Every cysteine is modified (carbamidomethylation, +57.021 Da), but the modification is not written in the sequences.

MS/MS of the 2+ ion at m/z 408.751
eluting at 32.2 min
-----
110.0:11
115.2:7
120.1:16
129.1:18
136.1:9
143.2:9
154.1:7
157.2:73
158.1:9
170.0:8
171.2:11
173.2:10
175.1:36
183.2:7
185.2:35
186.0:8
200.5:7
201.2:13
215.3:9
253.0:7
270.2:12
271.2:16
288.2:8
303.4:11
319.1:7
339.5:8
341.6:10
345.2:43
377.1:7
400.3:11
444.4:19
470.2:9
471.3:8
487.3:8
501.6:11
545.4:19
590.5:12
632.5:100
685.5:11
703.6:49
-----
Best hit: LASTVGIR, 99%
Molecular formula: C35H65N11O11; Theoretical neutral mass: 815.4865 Da; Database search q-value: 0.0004; Source protein: Fructose-bisphosphate aldolase (DR_1589, Q9RU07); Location: 258-265; Species: Deinococcus radiodurans; Neutral mass: 815.487 Da; Stretches of unproven order: none
Peak labels:
a2: 157.2
y1: 175.1
b2: 185.2
y2: 288.2
y3: 345.2
y4: 444.4
y5: 545.4
y6: 632.5
y7-H2O: 685.5
y7: 703.6

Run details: Enzyme: trypsin. Fragmentation mode: HCD. Fragment tolerance: 0.5 m/z.